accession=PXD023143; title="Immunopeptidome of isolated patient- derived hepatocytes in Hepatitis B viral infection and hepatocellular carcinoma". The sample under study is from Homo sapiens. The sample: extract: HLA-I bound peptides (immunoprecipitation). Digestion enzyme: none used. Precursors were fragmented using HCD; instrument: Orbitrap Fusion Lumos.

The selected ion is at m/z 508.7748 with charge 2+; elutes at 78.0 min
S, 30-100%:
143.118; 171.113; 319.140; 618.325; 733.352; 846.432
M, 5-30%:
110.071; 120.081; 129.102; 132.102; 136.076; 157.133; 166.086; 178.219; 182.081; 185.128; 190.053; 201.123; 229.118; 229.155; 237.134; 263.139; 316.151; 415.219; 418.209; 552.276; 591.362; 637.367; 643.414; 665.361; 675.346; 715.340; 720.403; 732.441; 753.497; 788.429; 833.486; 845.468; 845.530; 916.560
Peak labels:
ion	m/z
y1	182.08
y2	319.14
y3	418.21
y5	618.33
y6	733.35
y7	846.43
b2	171.11
y6-H2O	715.34
a2	143.12
int(SL)	201.12
int(ID)	229.12
int(VH)	237.13
int(IDS)	316.15
int(DSLV)	415.22
immonium H	110.07
immonium Y	136.08
First choice: GLIDSLVHY (99%)
Formula: C47H73N11O14; Calculated mass: 1015.5338 Da; Error: +1.2 ppm; Explained intensity: 61%; Backbone bonds with an ion: 6 of 8; From protein: Plakophilin-2 (PKP2, Q99959); Residues: 581-589; Species: Homo sapiens; Order not fixed by the main ion series: G1-L2, S5-L6